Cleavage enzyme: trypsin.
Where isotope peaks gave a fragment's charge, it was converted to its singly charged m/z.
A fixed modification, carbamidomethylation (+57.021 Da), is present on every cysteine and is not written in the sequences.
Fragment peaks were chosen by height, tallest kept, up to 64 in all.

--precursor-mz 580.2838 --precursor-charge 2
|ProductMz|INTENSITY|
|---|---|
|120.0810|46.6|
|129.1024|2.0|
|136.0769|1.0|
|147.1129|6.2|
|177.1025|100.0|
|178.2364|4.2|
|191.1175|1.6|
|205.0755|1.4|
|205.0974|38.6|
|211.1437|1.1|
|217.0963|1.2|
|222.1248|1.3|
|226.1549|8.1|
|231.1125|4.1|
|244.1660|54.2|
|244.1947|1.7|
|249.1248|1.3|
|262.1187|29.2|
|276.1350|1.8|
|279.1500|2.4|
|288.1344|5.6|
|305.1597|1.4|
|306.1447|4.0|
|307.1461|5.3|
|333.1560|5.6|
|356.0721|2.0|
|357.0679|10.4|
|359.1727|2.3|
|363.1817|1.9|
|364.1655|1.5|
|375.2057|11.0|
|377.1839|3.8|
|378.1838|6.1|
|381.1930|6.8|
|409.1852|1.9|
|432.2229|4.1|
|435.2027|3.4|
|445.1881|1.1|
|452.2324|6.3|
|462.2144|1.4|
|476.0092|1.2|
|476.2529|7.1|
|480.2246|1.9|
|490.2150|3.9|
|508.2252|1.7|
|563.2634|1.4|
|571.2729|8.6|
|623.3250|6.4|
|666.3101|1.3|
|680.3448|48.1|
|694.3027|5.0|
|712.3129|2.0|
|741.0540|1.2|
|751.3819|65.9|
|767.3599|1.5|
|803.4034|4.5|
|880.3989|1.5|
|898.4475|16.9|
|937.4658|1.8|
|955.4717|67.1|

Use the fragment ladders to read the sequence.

A neutral mass of 1158.553 Da follows from the precursor at m/z 580.2838 with charge 2+.

y ladder as read from the C-terminus, with water plus a proton (19.018) as the base:
y1 147.1129: +128.0951 = K
y2 244.1660: +97.0531 = P
y3 375.2057: +131.0397 = M
y4 476.2529: +101.0472 = T
y5 623.3250: +147.0721 = F
y6 680.3448: +57.0198 = G
y7 751.3819: +71.0371 = A
y8 898.4475: +147.0656 = F
y9 955.4717: +57.0242 = G
Last y ion to MH+: 204.09 = perhaps F + G (order unknown)

b ladder, starting at 1.007 for a proton, read from the N-terminus:
b2 205.0974: +204.0901 = perhaps F + G (order unknown)
b3 262.1187: +57.0213 = G
b4 409.1852: +147.0665 = F
b5 480.2246: +71.0394 = A

The steps fix {204.0901}GFAGFTMPK, where a mass stands for residues that they leave open.

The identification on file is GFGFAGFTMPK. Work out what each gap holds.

Gap 204.0901 -> GF (204.090)
Whole peptide: calculated 1158.553 Da, measured 1158.553.

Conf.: confident, 99%
Marked peaks: a2 at 177.1025, y9 at 955.4717, y7 at 751.3819, y2 at 244.1660, y6 at 680.3448, immonium F at 120.0810, b2 at 205.0974, b3 at 262.1187, y8 at 898.4475, y3 at 375.2057, y2-H2O at 226.1549, y4 at 476.2529, a4 at 381.1930, y5 at 623.3250, a5 at 452.2324, y1 at 147.1129, int. GFAG at 333.1560, int. GFT-H2O at 288.1344, int. FT-H2O at 231.1125, int. GFT at 306.1447, int. AGFT at 377.1839, y1-H2O at 129.1024, b5 at 480.2246, b4 at 409.1852, int. GFA at 276.1350, y9-H2O at 937.4658, b5-H2O at 462.2144, b7-H2O at 666.3101, int. FT at 249.1248